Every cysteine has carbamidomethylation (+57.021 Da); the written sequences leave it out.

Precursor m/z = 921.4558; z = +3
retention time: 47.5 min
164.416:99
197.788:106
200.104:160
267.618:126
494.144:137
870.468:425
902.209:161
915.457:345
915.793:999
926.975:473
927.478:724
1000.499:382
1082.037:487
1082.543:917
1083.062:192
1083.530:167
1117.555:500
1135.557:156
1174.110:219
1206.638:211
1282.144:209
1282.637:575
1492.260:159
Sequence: QASELAYFPLWSYAHQPAVELADR 90%
PTMs: none
Chemical formula: C128H184N32O37
Calculated mass: 2761.3500 Da
Precursor error: -1.6 ppm
Matched intensity: 84%
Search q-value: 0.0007
Protein: L-lysine--8-amino-7-oxononanoate transaminase (bioK1, A0A0D8FYE0)
Location: 74-97
Species: Ferrimicrobium acidiphilum
Observed mass: 2761.346 Da
Residues whose order the peaks leave open: Q1-A2, S3-E4, P9-Y13, A14-Q16, P17-R24
Interpreted peaks: 200.104 (b2) | 870.468 (y8) | 915.457 (prec-H2O(3+)) | 915.793 (prec-NH3(3+)) | 926.975 (y16(2+)) | 927.478 (y16(2+) iso1) | 1000.499 (y17(2+)) | 1082.037 (y18(2+)) | 1082.543 (y18(2+) iso1) | 1117.555 (y19(2+)) | 1174.110 (y20(2+)) | 1206.638 (y11) | 1282.144 (y22(2+)) | 1282.637 (y22(2+) iso1)

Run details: Sampled organism(s): Ferrimicrobium acidiphilum DSM 19497. Digested with trypsin. The instrument in this experiment was Orbitrap Fusion; ions were fragmented by HCD.